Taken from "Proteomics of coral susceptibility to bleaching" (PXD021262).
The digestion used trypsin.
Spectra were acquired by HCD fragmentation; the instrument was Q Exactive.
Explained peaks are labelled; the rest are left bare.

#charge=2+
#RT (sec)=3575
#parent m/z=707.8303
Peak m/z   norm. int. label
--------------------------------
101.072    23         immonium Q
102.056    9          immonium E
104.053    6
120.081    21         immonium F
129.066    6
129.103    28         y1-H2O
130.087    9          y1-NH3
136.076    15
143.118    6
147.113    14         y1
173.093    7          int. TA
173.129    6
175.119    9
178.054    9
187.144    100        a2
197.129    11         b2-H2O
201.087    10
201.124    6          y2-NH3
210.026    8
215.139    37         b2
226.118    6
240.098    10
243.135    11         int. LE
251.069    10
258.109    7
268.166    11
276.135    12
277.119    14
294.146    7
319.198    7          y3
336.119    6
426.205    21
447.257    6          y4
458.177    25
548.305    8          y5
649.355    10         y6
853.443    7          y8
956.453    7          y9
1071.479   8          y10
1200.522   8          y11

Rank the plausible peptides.
TLEDCGFTTQTAK
Certainty: 99%

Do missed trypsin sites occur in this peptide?
Zero missed sites.

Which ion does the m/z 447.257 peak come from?
That peak, m/z 447.257, is y4: the last 4 residues (QTAK), charge 1+.

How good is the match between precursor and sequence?
Referenced to the computed m/z of 707.8296, the error is +1.0 ppm.

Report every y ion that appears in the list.
y1, y3, y4, y5, y6, y8, y9, y10 and y11.